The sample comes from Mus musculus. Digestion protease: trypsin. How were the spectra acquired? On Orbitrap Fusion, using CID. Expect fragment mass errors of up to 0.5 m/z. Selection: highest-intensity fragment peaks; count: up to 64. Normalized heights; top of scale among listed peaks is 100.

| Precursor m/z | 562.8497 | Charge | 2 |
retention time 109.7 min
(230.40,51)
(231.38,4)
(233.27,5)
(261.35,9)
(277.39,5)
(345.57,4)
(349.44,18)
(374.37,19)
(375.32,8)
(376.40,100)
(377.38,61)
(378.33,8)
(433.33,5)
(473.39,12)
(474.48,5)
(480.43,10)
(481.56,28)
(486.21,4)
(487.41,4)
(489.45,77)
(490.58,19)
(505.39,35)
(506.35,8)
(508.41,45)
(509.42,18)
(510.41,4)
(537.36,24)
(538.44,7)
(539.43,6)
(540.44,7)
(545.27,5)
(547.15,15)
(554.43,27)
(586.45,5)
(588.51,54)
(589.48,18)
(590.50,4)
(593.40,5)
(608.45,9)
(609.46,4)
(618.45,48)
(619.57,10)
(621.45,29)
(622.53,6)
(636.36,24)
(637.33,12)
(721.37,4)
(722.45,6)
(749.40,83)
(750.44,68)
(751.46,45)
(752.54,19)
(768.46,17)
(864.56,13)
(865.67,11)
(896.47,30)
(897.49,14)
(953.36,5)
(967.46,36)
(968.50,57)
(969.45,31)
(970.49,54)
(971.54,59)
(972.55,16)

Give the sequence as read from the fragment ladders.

The 2+ precursor ion, m/z 562.8497, has neutral mass 1123.685 Da.

Starting from water plus a proton (19.018), the y series reads from the C-terminus:
y1 376.40: +357.38 = K(+229.16)
y2 489.45: +113.05 = L/I
y3 588.51: +99.06 = V
y5 864.56: +276.05 = maybe E + F, or E + M(+15.99), or L/I + Y; order not shown
Final y -> MH+: 260.13 = maybe E + M, or F + L/I, or L/I + M(+15.99), or P + Y; order not shown

b ions in order from the N-terminus, measured from a proton (1.007):
b2 261.35: +260.34 = maybe E + M, or F + L/I, or L/I + M(+15.99), or P + Y; order not shown
b3 374.37: +113.02 = L/I
b4 537.36: +162.99 = Y
b5 636.36: +99.00 = V
b6 749.40: +113.04 = L/I
The gap from the last b ion to the whole peptide (MH+, less water) is 357.28, which corresponds to K(+229.16)

What the steps support is [gap 260.34]LYVLK(tmt); they leave the rest open. L = Leu or Ile.

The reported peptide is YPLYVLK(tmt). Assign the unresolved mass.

- YP: calculated 260.116, observed 260.34
The peptide's calculated mass is 1123.684 Da.

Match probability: 0.99
Fragment matches:
mz,ion
376.40,y1+
749.40,b6+
489.45,y2+
588.51,y3+
618.45,b5-H2O+
481.56,y6++
636.36,b5+
537.36,b4+
374.37,b3+
490.58,y2+ M+1
589.48,y3+ M+1
864.56,y5+
637.33,b5+ M+1
619.57,b5-H2O+ M+1
608.45,a5+
261.35,b2+
538.44,b4+ M+1
233.27,a2+